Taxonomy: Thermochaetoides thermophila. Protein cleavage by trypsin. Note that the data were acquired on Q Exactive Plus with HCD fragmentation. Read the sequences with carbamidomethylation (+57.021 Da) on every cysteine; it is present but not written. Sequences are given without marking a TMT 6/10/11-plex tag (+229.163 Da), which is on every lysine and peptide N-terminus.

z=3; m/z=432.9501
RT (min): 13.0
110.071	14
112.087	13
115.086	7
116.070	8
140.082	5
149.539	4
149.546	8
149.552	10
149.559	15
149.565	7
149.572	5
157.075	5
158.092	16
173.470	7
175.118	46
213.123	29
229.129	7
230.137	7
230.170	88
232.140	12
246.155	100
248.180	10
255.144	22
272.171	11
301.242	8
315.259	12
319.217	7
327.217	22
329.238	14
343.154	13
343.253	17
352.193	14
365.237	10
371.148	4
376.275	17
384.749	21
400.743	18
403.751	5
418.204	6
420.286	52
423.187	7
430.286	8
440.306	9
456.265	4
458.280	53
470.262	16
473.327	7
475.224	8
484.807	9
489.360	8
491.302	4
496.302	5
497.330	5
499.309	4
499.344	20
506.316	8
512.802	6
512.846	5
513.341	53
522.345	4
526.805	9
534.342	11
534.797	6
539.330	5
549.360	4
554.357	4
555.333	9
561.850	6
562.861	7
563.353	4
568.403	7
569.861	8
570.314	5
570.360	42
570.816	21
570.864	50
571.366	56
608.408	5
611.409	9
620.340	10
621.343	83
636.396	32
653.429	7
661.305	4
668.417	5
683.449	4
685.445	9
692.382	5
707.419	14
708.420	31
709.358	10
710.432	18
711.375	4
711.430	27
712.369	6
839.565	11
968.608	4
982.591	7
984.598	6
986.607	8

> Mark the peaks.
175.12: y1, 272.17: y2, 839.57: y5, 420.29: y5^2+, 968.61: y6, 484.81: y6^2+, 329.24: b1, 458.28: b2, 555.33: b3, 668.42: b4, 513.34: b5^2+, 158.09: y1-17, 255.14: y2-17, 301.24: a1, 430.29: a2, 568.40: internal-PLK, 112.09: imm(R-17), 230.17: intact tag

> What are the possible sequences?
1. VEPLKPR [0.99]